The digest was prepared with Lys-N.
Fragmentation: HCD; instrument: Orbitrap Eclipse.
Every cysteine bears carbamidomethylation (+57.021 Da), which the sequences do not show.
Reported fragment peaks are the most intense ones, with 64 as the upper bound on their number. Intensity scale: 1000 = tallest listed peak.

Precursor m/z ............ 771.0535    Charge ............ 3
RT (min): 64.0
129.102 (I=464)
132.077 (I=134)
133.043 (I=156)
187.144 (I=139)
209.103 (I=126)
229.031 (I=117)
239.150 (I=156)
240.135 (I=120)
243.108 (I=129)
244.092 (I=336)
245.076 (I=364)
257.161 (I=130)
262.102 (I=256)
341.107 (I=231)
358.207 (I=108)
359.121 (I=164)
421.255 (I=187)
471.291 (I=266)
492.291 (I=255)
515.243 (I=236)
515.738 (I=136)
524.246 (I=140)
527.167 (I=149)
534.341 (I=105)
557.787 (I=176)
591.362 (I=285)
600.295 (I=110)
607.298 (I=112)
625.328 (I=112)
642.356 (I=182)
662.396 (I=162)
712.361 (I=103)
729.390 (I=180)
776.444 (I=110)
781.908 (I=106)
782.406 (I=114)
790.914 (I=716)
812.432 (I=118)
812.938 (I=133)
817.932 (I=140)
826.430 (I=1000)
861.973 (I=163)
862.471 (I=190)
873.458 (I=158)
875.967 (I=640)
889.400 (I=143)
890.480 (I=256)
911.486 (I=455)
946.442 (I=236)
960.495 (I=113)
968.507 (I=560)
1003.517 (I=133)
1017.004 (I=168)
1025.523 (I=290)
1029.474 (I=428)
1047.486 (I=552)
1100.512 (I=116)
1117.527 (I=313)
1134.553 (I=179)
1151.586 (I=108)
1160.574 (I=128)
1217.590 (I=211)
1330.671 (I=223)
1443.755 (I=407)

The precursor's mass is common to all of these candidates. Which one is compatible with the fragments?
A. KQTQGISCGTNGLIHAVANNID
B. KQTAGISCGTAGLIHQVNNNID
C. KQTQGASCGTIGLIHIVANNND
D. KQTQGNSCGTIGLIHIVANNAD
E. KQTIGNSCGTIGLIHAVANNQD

Final answer: E, KQTIGNSCGTIGLIHAVANNQD.

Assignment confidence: firm, 99%
Interpreted peaks: 133.043 = immonium C(cam), 209.103 = int(HA), 239.150 = b(2)-H2O, 240.135 = b(2)-NH3, 243.108 = int(NQ), 244.092 = y(2)-H2O, 245.076 = y(2)-NH3, 257.161 = b(2), 262.102 = y(2), 358.207 = b(3), 359.121 = y(3)-NH3, 421.255 = int(GLIH), 471.291 = b(4), 515.243 = b(10)-H2O++, 515.738 = b(10)-NH3++, 524.246 = b(10)++, 600.295 = b(12)-H2O++, 625.328 = b(6)-NH3, 642.356 = b(6), 712.361 = b(7)-NH3, 729.390 = b(7), 781.908 = b(15)-H2O++, 782.406 = b(15)-NH3++, 790.914 = b(15)++, 826.430 = b(16)++, 875.967 = b(17)++, 911.486 = b(18)++, 946.442 = b(9), 968.507 = b(19)++, 1017.004 = b(20)-NH3++, 1025.523 = b(20)++, 1029.474 = b(10)-H2O, 1047.486 = b(10), 1134.553 = y(11)-NH3, 1151.586 = y(11), 1160.574 = b(11), 1217.590 = b(12), 1330.671 = b(13), 1443.755 = b(14)